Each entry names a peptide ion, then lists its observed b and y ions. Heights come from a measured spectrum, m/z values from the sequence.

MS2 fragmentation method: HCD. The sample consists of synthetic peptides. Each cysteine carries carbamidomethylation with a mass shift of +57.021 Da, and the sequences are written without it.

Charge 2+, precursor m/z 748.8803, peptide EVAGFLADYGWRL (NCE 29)
(229.118 300) "b2",(288.203 100) "y2",(300.155 90) "b3",(357.177 80) "b4",
(474.282 60) "y3",(497.261 20) "y8++",(504.245 120) "b5",(531.304 250) "y4",
(570.795 20) "y9++",(617.329 40) "b6",(688.366 20) "b7",(694.367 440) "y5",
(809.394 460) "y6",(880.431 999) "y7",(993.515 759) "y8",(1140.584 200) "y9",
(1197.605 410) "y10",(1268.642 529) "y11"

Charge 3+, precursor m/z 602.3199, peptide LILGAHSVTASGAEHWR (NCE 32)
(175.119 130) "y1",(227.175 490) "b2",(249.632 80) "y3++",(314.154 60) "y4++",
(340.259 10) "b3",(349.672 50) "y5++",(361.198 160) "y2",(378.183 100) "y6++",
(421.699 140) "y7++",(457.217 70) "y8++",(498.257 230) "y3",(507.741 60) "y9++",
(554.311 30) "b12++",(557.275 20) "y10++",(600.791 70) "y11++",(605.377 30) "b6",
(627.300 170) "y4",(654.351 20) "b14++",(669.321 310) "y12++",(692.409 30) "b7",
(698.337 100) "y5",(704.839 70) "y13++",(733.350 559) "y14++",(755.358 280) "y6",
(789.892 999) "y15++",(791.477 20) "b8",(842.390 320) "y7",(846.434 150) "y16++",
(892.525 30) "b9",(913.427 180) "y8",(963.562 20) "b10",(1014.475 350) "y9",
(1107.616 20) "b12",(1113.544 170) "y10",(1200.576 240) "y11",(1307.695 10) "b14",
(1337.635 20) "y12"

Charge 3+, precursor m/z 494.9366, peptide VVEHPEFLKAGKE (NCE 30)
(148.060 220) "y1",(199.144 549) "b2",(266.658 70) "y5++",(276.155 70) "y2",
(328.187 30) "b3",(333.177 160) "y3",(396.734 60) "y7++",(404.214 330) "y4",
(461.256 40) "y8++",(465.246 180) "b4",(509.782 929) "y9++",(532.309 360) "y5",
(578.311 809) "y10++",(604.327 90) "b11++",(642.833 759) "y11++",(691.341 100) "b6",
(692.367 909) "y12++",(792.461 180) "y7",(838.409 120) "b7",(921.504 90) "y8",
(951.493 40) "b8",(1018.557 999) "y9"

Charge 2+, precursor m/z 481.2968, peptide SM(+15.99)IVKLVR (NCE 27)
(175.119 190) "y1",(235.075 749) "b2",(274.187 90) "y2",(307.721 30) "y5++",
(348.159 320) "b3",(364.263 250) "y6++",(387.271 240) "y3",(437.781 170) "y7++",
(447.227 110) "b4",(515.366 639) "y4",(614.435 909) "y5",(688.406 40) "b6",
(727.519 999) "y6",(787.475 50) "b7"

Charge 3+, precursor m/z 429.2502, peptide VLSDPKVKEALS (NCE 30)
(106.050 260) "y1",(213.160 460) "b2",(219.134 110) "y2",(300.192 30) "b3",
(387.740 40) "y7++",(415.219 100) "b4",(436.266 999) "y8++",(493.779 40) "y9++",
(537.295 200) "y10++",(547.309 120) "y5",(593.838 220) "y11++",(774.472 80) "y7",
(871.525 70) "y8"

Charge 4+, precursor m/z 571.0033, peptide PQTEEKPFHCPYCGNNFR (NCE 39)
(175.119 699) "y1",(226.119 689) "b2",(322.187 150) "y2",(327.166 200) "b3",
(365.514 20) "b9+++",(418.857 60) "b10+++",(436.230 210) "y3",(451.208 60) "b11+++",
(456.209 130) "b4",(479.237 20) "b8++",(514.224 130) "y8++",(547.767 260) "b9++",
(550.273 220) "y4",(585.251 100) "b5",(594.240 20) "y9++",(607.295 999) "y5",
(627.782 150) "b10++",(662.769 30) "y10++",(676.309 70) "b11++",(713.346 50) "b6",
(767.325 849) "y6",(784.830 40) "y12++",(930.389 170) "y7",(1027.441 320) "y8",
(1028.444 140) "y16++",(1094.526 30) "b9",(1187.472 60) "y9"

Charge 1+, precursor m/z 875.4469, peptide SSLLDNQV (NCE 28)
(175.071 53) "b2",(246.145 453) "y2",(288.155 999) "b3",(360.188 613) "y3",
(401.239 400) "b4",(475.215 200) "y4",(516.266 480) "b5",(588.299 226) "y5",
(630.309 493) "b6",(701.383 146) "y6",(758.368 733) "b7"